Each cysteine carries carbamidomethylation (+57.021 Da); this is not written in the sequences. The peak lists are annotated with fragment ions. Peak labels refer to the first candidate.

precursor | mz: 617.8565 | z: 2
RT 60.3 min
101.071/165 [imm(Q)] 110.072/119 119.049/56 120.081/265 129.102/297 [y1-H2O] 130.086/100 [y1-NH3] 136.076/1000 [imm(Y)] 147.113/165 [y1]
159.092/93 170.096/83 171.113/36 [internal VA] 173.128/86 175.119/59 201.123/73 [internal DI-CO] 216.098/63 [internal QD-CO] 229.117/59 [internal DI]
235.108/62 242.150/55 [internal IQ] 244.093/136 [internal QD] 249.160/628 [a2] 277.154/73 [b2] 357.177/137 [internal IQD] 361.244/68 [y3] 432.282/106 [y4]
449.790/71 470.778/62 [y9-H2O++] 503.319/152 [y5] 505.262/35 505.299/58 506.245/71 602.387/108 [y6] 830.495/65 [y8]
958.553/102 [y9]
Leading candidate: YIQDIVAATLK - firm, 99%
Modified residues: none
Formula: C57H95N13O17
Calculated mass: 1233.6969 Da
Error: +1.3 ppm
Cleavages seen: 7 of 10

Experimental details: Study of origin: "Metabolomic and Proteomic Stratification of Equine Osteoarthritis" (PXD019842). Sampled organism(s): Equus caballus. Experimental condition: material: synovial fluid; extract: ProteoMiner depleted. Digestion enzyme: trypsin. Instrument: Q Exactive.